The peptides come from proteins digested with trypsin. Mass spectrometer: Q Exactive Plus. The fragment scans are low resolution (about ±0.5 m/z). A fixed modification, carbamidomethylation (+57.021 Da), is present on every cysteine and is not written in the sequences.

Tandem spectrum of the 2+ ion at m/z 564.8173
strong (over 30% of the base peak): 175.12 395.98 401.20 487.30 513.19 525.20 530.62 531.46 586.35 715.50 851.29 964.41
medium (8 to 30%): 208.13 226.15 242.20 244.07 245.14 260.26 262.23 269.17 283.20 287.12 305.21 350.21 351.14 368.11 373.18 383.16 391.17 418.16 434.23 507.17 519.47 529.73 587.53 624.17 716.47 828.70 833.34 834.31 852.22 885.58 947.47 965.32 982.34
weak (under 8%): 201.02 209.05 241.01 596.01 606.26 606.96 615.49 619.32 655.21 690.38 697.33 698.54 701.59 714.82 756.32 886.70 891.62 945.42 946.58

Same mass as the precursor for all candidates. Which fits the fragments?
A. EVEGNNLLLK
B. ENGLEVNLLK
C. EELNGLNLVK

Choose B, ENGLEVNLLK. Matched b and y ion counts: 5 for A, 10 for B and 2 for C.

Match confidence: 99%
Identified fragments: 260.26 is y2+, 373.18 is y3+, 487.30 is y4+, 586.35 is y5+, 715.50 is y6+, 828.70 is y7+, 885.58 is y8+, 244.07 is b2+, 756.32 is b7+, 242.20 is y2-H2O+, 697.33 is y6-H2O+, 698.54 is y6-NH3+, 226.15 is b2-H2O+, 283.20 is b3-H2O+, 525.20 is b5-H2O+, 587.53 is y5+ isotope, 716.47 is y6+ isotope, 886.70 is y8+ isotope